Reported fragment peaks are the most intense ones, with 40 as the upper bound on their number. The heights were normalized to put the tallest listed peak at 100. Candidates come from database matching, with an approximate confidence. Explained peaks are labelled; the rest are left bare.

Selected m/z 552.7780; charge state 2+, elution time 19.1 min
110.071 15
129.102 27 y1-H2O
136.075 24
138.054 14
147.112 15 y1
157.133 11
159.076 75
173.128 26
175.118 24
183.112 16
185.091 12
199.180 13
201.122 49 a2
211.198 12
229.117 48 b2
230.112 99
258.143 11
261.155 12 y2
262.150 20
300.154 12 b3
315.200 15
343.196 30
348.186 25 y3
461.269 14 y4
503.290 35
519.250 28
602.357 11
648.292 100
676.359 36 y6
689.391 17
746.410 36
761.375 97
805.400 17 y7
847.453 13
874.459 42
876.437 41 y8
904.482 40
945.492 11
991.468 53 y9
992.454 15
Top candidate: IDAESQLSNK, high, 99%
Elemental formula: C45H77N13O19
Monoisotopic mass: 1103.5459 Da
Bond coverage: 8 of 9
Protein match: Growth factor receptor-bound protein 2-like (LOC116291199, A0A6P8HEP0)
Observed mass: 1103.541 Da
Residues whose order the peaks leave open: S5-Q6
Apparently also in the isolation window: LSGTGSVGATVR [z=2] - 175.118 (y1), 258.143 (b3), 503.290 (y5), 602.357 (y6), 689.391 (y7), 746.410 (y8), 847.453 (y9), 904.482 (y10)

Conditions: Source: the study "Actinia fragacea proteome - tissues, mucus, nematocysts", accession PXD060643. Sample source (organism): Actinia fragacea. Digested with trypsin. Note that the data were acquired on Q Exactive HF with HCD fragmentation.